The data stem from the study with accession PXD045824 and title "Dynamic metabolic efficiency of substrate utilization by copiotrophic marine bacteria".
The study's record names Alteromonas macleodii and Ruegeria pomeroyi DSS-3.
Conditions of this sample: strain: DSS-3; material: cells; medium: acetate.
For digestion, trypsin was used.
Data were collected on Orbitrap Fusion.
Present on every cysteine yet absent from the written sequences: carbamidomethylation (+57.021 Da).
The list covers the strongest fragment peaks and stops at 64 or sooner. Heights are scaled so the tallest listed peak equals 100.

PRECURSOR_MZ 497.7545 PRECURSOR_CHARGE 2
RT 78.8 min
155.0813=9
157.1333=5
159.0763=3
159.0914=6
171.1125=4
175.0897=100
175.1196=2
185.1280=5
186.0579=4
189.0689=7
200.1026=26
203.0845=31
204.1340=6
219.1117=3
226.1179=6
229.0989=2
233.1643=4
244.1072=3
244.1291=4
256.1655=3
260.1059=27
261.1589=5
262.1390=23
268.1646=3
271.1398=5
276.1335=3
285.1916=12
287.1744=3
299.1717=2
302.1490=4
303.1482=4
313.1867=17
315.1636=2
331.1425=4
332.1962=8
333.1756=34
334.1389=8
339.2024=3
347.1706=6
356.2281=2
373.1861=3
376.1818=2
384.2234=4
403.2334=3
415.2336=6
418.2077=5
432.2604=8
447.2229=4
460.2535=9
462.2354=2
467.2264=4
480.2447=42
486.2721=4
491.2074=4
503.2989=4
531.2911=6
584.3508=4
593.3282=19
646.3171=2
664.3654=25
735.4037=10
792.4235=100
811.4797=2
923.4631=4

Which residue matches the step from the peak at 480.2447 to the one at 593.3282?
The peaks are 113.0835 apart, matching leucine or isoleucine (L/I) with residue mass 113.0841.

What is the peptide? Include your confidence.
AMGAALFADK [0.99]

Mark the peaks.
{"157.1333": "int(AL-CO)", "175.0897": "a2", "185.1280": "int(AL)", "189.0689": "int(MG)", "200.1026": "int(GAA)", "203.0845": "b2", "219.1117": "int(FA)", "233.1643": "int(LF-CO)", "244.1291": "y2-H2O", "256.1655": "int(AAL)", "260.1059": "b3", "261.1589": "int(LF)", "262.1390": "y2", "303.1482": "a4", "313.1867": "int(GAAL)", "315.1636": "y3-H2O", "331.1425": "b4", "332.1962": "int(ALF)", "333.1756": "y3", "334.1389": "int(FAD)", "403.2334": "int(AALF)", "447.2229": "int(LFAD)", "462.2354": "y9 2+", "480.2447": "y4", "593.3282": "y5", "664.3654": "y6", "735.4037": "y7", "792.4235": "y8", "923.4631": "y9"}